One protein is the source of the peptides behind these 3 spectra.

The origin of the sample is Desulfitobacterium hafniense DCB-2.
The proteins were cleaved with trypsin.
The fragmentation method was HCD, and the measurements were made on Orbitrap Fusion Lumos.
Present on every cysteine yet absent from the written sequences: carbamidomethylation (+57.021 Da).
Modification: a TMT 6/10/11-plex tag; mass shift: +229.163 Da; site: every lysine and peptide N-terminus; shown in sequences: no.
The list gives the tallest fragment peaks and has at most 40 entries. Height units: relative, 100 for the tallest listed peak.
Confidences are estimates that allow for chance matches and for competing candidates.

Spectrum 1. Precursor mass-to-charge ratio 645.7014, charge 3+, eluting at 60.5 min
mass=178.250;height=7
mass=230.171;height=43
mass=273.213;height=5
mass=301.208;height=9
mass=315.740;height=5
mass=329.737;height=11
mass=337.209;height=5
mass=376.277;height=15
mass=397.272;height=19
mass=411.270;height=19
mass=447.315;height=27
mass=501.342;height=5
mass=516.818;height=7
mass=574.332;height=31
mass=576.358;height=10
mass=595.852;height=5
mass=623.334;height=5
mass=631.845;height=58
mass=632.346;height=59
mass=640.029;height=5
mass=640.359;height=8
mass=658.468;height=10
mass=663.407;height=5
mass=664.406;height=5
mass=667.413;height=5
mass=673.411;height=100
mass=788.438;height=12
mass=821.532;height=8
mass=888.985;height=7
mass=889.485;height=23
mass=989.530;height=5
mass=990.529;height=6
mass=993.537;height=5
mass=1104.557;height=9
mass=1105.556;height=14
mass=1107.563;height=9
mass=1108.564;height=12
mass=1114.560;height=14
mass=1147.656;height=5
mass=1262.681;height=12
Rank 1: AKYPNDDPEAK [secure]
Peak identities: y4 = 673.411, b7++ iso1 = 632.346, b7++ = 631.845, intact tag = 230.171, b6++ = 574.332, y2 = 447.315, b3++ = 411.270, y1 = 376.277, y8 = 1114.560, b7 = 1262.681, y5 = 788.438, b2++ = 329.737, y3 = 576.358, b2 = 658.468, b1 = 301.208, b3 = 821.532, parent-NH3+++ iso1 = 640.359, b5++ = 516.818, b6 = 1147.656, y4++ = 337.209, a1 = 273.213, parent-NH3+++ = 640.029, b7-NH3++ = 623.334

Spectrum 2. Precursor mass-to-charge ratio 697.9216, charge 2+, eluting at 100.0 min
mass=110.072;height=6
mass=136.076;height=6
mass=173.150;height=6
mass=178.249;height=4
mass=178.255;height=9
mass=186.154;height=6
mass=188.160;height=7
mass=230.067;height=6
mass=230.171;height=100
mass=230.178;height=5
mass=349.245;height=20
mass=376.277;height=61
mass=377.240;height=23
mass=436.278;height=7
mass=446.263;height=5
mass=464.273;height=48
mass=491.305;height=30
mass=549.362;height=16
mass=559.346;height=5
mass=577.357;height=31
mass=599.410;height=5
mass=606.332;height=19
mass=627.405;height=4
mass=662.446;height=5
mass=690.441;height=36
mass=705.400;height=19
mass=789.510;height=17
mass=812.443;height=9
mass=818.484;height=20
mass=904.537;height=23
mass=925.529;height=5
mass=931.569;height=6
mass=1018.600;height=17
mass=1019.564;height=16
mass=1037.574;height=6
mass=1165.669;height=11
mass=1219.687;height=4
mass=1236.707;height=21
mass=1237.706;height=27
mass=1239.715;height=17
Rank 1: FSILVDDK [secure]
Peak identities: intact tag = 230.171, y1 = 376.277, b2 = 464.273, b4 = 690.441, b3 = 577.357, y2 = 491.305, b1 = 377.240, b6 = 904.537, y5 = 818.484, a1 = 349.245, y4 = 705.400, y3 = 606.332, y7 = 1018.600, b5 = 789.510, a3 = 549.362, b7 = 1019.564, a2 = 436.278, y6 = 931.569, b3-H2O = 559.346, b2-H2O = 446.263, a4 = 662.446

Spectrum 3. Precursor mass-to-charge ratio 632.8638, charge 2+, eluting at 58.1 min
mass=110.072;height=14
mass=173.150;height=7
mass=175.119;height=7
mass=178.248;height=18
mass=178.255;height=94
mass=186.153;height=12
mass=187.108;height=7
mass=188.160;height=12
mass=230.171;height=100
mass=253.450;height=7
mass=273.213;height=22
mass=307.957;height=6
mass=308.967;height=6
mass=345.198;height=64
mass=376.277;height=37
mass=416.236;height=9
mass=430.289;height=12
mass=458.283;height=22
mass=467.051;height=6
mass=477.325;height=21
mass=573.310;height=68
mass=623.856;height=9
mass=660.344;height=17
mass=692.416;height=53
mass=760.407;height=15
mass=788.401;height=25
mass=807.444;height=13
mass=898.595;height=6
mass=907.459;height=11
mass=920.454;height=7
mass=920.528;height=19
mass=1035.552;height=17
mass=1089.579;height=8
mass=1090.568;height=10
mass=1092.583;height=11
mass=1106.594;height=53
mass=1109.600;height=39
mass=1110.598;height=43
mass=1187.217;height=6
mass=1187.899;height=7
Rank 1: DLDSQTK [secure]
Peak identities: intact tag = 230.171, b3 = 573.310, b1 = 345.198, y4 = 692.416, y1 = 376.277, b5 = 788.401, b2 = 458.283, y2 = 477.325, y6 = 920.528, b4 = 660.344, a5 = 760.407, y5 = 807.444, a2 = 430.289, parent-H2O++ = 623.856

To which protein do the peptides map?
Type I restriction enzyme endonuclease subunit (Dhaf_3955, B8FSI0).

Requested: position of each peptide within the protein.
FSILVDDK (248-255), DLDSQTK (324-330), AKYPNDDPEAK (508-518).

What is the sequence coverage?
The covered part amounts to 26 of 1042 residues (2%).